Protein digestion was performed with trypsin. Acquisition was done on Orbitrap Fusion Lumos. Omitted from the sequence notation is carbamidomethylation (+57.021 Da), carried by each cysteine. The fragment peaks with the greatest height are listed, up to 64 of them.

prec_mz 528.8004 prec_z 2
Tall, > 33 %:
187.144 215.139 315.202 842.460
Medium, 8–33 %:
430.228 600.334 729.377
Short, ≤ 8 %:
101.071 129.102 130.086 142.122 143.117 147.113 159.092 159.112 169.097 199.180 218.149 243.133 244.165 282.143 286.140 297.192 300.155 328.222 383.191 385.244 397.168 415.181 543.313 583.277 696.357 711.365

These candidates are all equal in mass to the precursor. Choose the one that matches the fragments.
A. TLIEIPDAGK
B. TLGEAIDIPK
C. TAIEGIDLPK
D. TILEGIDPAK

D, that is, TILEGIDPAK. b and y ions matched in the spectrum: 6 for A, 4 for B, 2 for C and 10 for D.

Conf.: 0.99
Annotated peaks:
- y1-H2O, 129.102
- y1-NH3, 130.086
- y1, 147.113
- int PA, 169.097
- a2, 187.144
- b2, 215.139
- y2, 218.149
- int LE, 243.133
- int LEG-H2O, 282.143
- int GID, 286.140
- y3-H2O, 297.192
- int LEG, 300.155
- y3, 315.202
- b3, 328.222
- int GIDP, 383.191
- int EGID, 415.181
- y4, 430.228
- y5, 543.313
- y6, 600.334
- y7-H2O, 711.365
- y7, 729.377
- y8, 842.460